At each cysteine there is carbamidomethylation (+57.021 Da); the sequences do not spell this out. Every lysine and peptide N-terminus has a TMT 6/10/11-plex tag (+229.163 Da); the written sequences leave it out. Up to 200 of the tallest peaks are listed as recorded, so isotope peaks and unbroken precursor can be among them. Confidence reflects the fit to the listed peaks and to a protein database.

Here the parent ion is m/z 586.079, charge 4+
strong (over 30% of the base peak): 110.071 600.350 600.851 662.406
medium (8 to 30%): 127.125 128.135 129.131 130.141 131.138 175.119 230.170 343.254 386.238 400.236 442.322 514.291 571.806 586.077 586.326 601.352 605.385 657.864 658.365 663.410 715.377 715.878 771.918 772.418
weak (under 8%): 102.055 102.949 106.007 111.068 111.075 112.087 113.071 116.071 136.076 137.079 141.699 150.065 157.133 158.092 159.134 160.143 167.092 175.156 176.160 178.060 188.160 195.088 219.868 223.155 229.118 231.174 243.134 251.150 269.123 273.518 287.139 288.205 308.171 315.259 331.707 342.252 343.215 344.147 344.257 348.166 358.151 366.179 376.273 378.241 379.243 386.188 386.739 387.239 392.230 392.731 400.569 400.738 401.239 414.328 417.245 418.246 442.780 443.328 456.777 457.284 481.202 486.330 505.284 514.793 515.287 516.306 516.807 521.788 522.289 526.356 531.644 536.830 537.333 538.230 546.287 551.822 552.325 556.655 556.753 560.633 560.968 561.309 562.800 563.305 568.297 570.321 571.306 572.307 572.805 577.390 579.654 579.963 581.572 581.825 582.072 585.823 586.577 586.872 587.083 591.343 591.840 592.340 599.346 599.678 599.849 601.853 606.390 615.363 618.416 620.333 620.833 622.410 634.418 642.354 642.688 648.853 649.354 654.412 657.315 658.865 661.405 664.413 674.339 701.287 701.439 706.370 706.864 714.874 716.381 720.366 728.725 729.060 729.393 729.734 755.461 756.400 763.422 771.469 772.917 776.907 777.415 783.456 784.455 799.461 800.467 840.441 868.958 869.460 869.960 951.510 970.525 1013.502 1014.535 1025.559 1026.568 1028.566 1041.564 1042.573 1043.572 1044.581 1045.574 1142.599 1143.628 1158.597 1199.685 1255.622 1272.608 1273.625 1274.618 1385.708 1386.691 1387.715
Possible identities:
#1 IVYGHLDDPAKQEIER, 99%
Modified residues: only the fixed ones | Chemical formula: C99[13C]8H171N25[15N]2O31 | Calculated monoisotopic mass: 2340.2843 Da | Explained intensity: 85% | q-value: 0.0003 | Protein: Aconitate hydratase, mitochondrial (ACO2, Q8AYI3) | Location: 71-86 | Taxon: Gallus gallus
Fragment ions:
| m/z | ion |
|---|---|
| 102.055 | imm. E |
| 110.071 | imm. H |
| 111.075 | imm. H 13C |
| 112.087 | imm. R-NH3 |
| 127.125 | tag reporter |
| 128.135 | tag reporter |
| 129.131 | tag reporter |
| 130.141 | tag reporter |
| 131.138 | tag reporter |
| 136.076 | imm. Y |
| 137.079 | imm. Y 13C |
| 158.092 | y1-NH3 |
| 167.092 | GH-CO internal |
| 175.119 | y1 |
| 195.088 | GH internal |
| 223.155 | HL-CO internal |
| 229.118 | LD internal |
| 230.170 | whole tag |
| 231.174 | whole tag 13C |
| 243.134 | EI internal |
| 251.150 | HL internal |
| 308.171 | GHL internal |
| 315.259 | a1 |
| 343.254 | b1 |
| 344.147 | LDD internal |
| 344.257 | b1 13C |
| 358.151 | YGH internal |
| 366.179 | HLD internal |
| 400.236 | b5²⁺ |
| 400.738 | b5²⁺ 13C |
| 401.239 | b5²⁺ 13C2 |
| 414.328 | a2 |
| 417.245 | y3 |
| 418.246 | y3 13C |
| 442.322 | b2 |
| 443.328 | b2 13C |
| 456.777 | b6²⁺ |
| 457.284 | b6²⁺ 13C |
| 481.202 | HLDD internal |
| 505.284 | b7-H2O²⁺ |
| 514.291 | b7²⁺ |
| 514.793 | b7²⁺ 13C |
| 516.306 | y6²⁺ |
| 516.807 | y6²⁺ 13C |
| 526.356 | PAK internal |
| 546.287 | y4 |
| 551.822 | y7²⁺ |
| 552.325 | y7²⁺ 13C |
| 556.655 | b11³⁺ |
| 560.633 | y12³⁺ |
| 560.968 | y12³⁺ 13C |
| 562.800 | b8-H2O²⁺ |
| 563.305 | b8-H2O²⁺ 13C |
| 571.806 | b8²⁺ |
| 572.307 | b8²⁺ 13C |
| 572.805 | b8²⁺ 13C2 |
| 577.390 | a3 |
| 581.572 | precursor-H2O⁴⁺ |
| 581.825 | precursor-NH3⁴⁺ |
| 582.072 | precursor-NH3⁴⁺ 13C |
| 586.077 | precursor⁴⁺ |
| 586.326 | precursor⁴⁺ 13C |
| 586.577 | precursor⁴⁺ 13C2 |
| 591.343 | y8-H2O²⁺ |
| 591.840 | y8-NH3²⁺ |
| 592.340 | y8-NH3²⁺ 13C |
| 599.346 | b12³⁺ |
| 599.678 | b12³⁺ 13C |
| 600.350 | y8²⁺ |
| 600.851 | y8²⁺ 13C |
| 601.352 | y8²⁺ 13C2 |
| 601.853 | y8²⁺ 13C3 |
| 605.385 | b3 |
| 606.390 | b3 13C |
| 615.363 | KQE internal |
| 620.333 | b9²⁺ |
| 620.833 | b9²⁺ 13C |
| 642.354 | b13³⁺ |
| 642.688 | b13³⁺ 13C |
| 648.853 | y9-H2O²⁺ |
| 649.354 | y9-NH3²⁺ |
| 654.412 | PAKQ internal |
| 657.315 | y5-NH3 |
| 657.864 | y9²⁺ |
| 658.365 | y9²⁺ 13C |
| 658.865 | y9²⁺ 13C2 |
| 662.406 | b4 |
| 663.410 | b4 13C |
| 664.413 | b4 13C2 |
| 674.339 | y5 |
| 706.370 | y10-H2O²⁺ |
| 706.864 | y10-NH3²⁺ |
| 715.377 | y10²⁺ |
| 715.878 | y10²⁺ 13C |
| 716.381 | y10²⁺ 13C2 |
| 771.469 | a5 |
| 771.918 | y11²⁺ |
| 772.418 | y11²⁺ 13C |
| 772.917 | y11²⁺ 13C2 |
| 783.456 | PAKQE internal |
| 784.455 | PAKQE internal 13C |
| 799.461 | b5 |
| 800.467 | b5 13C |
| 840.441 | y12²⁺ |
| 868.958 | y13²⁺ |
| 869.460 | y13²⁺ 13C |
| 869.960 | y13²⁺ 13C2 |
| 1142.599 | b8 |
| 1199.685 | y8 |

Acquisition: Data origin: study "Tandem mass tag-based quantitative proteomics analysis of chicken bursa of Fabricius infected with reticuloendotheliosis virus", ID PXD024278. Species of origin: Gallus gallus. Recorded for this sample: strain: specific-pathogen-free chicken; material: bursa of Fabricius; fraction: 8. Protease: trypsin. Instrument = Q Exactive Plus; fragmentation = HCD.